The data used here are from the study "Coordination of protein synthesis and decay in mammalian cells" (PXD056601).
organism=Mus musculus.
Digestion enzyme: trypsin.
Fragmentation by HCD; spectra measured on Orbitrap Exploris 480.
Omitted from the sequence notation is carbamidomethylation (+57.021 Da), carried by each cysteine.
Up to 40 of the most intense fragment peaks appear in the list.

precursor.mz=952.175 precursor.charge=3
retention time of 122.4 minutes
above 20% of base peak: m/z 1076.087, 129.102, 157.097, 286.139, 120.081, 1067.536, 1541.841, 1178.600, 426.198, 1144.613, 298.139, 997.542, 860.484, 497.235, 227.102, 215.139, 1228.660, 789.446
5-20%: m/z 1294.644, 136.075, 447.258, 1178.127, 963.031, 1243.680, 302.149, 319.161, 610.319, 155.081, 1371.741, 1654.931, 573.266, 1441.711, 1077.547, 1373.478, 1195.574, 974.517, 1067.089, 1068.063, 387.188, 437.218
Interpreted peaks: immonium F 120.081, a2 129.102, b2 157.097, internal IT 215.139, internal PE 227.102, b3 286.139, internal PEA 298.139, internal GFP 302.149, y3 319.161, internal PEAQ 426.198, y4 447.258, internal PEAQA 497.235, internal PEAQAL 610.319, y8 789.446, y9 860.484, y19++ 963.031, y10 997.542, y21++ 1076.087, y11 1144.613, y23++ 1178.127, y24++ 1228.660, y12 1243.680, y13 1371.741, y15 1541.841, y16 1654.931
Match: GVEITGFPEAQALGLQVFHAGTALKDGK [99%]
Backbone bonds with an ion: 16 of 27
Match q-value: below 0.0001
Observed mass: 2853.503 Da
Stretches of unproven order: G1-V2, G6-F7, P8-E9, A10-A12, G14-L15, G21-L24, D26-K28